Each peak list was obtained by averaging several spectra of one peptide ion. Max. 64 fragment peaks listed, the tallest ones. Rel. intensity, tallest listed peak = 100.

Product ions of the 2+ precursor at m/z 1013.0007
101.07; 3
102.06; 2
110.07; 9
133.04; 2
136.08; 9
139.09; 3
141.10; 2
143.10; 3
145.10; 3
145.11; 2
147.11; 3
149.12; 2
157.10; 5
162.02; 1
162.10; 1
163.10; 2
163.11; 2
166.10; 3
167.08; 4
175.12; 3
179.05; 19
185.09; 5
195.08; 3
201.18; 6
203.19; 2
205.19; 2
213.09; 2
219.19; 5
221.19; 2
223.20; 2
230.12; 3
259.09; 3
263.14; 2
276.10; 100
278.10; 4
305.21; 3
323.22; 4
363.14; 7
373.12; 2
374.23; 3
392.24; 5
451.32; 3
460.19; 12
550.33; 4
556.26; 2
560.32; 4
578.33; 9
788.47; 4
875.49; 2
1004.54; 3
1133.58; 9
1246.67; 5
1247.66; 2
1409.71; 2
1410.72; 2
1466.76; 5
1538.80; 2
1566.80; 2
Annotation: 179.05 = y1 +C[+57.0215], 276.10 = y2 +P, 363.14 = y3 +S, 460.19 = y4 +P, 392.24 = b1 +[+304.2054]-S, 578.33 = b2 +W, 788.47 = b4 +PL, 875.49 = b5 +S, 1004.54 = b6 +E, 1133.58 = b7 +E, 1246.67 = b8 +L, 1466.76 = b10 +YG, 560.32 = b2-H2O, 550.33 = a2, 157.10 = GV internal, 167.08 = PS-H2O internal, 185.09 = PS internal, 259.09 = EE internal, 556.26 = PLSEE internal, 102.06 = imm(E), 133.04 = imm(C(cam)), 136.08 = imm(Y), 1247.66 = b8 isotope
Rank 1: [+304.2054]-SWPLSEELYGVPSPC[+57.0215]
Match confidence: 0.99
Chemical formula: C85[13C]7H137N20[15N]O28S
Theoretical neutral mass: 2023.9868 Da
Cleavages seen: 12 of 14
Taxon: Escherichia coli
Order taken from the database: P3-L4, Y9-G10

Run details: Sample from Escherichia coli. Peptides were fragmented with HCD.